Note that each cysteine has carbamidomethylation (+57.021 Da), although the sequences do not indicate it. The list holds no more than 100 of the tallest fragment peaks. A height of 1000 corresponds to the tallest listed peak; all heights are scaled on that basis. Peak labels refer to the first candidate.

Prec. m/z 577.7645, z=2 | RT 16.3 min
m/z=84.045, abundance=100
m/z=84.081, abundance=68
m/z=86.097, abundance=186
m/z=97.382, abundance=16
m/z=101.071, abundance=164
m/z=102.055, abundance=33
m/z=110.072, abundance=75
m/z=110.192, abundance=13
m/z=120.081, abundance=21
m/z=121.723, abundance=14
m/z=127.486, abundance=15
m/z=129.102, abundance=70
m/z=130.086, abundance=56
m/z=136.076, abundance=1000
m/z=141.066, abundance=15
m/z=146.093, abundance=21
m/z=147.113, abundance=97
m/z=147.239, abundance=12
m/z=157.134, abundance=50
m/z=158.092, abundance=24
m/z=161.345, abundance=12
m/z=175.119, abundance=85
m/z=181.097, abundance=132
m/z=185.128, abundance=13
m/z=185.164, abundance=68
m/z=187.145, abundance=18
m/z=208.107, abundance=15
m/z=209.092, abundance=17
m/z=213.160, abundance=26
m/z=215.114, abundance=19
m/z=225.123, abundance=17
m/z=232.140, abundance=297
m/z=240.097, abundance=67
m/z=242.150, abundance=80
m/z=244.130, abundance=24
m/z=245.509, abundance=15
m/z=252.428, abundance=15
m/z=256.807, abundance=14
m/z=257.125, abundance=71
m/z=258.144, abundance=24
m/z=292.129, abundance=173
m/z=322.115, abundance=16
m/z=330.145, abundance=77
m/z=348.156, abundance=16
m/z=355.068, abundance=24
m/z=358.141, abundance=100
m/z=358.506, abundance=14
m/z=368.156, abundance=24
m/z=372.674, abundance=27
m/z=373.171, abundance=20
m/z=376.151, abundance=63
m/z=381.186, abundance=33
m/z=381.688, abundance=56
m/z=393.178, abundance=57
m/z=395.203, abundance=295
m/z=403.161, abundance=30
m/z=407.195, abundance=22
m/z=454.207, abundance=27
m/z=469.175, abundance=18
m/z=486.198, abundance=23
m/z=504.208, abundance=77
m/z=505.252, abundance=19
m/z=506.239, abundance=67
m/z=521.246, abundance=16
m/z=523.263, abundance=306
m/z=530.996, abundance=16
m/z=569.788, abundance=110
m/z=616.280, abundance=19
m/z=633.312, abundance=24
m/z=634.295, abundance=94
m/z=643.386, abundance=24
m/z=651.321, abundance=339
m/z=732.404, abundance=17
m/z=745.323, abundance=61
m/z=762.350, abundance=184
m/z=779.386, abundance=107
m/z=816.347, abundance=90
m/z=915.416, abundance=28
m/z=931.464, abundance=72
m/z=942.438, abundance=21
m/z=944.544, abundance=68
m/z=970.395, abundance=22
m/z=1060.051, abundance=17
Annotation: 84.045: a1 | 101.071: imm(Q) | 136.076: imm(Y) | 158.092: y1-NH3 | 175.119: y1 | 215.114: y2-NH3 | 232.140: y2 | 257.125: int. QQ | 292.129: int. YQ | 348.156: a3 | 358.141: b3-H2O | 376.151: b3 | 393.178: int. TYQ | 395.203: y3 | 486.198: b4-H2O | 504.208: b4 | 505.252: y4-H2O | 506.239: y4-NH3 | 523.263: y4 | 634.295: y5-NH3 | 651.321: y5 | 762.350: y6-NH3 | 779.386: y6 | 942.438: y7
Candidate sequences: {"[-17.0265]-QTYQQQYGR": "very high"}
Modifications: cyclisation to pyroglutamate on the N-terminus; Theoretical neutral mass: 1153.5152 Da; Precursor mass error: -0.7 ppm; Backbone bonds with an ion: 7 of 8; Organism: Homo sapiens; Observed mass: 1153.514 Da; Order not shown by the fragments: Q1-T2

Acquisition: The sample analysed here came from Homo sapiens. Conditions of this sample: run type: fraction series; strain: Hep3B; material: cells; health: hepatocellular carcinoma; method: Q Exactive, data-dependent LC-MS/MS; fraction: fraction 16. The technique used to fragment the peptides was HCD.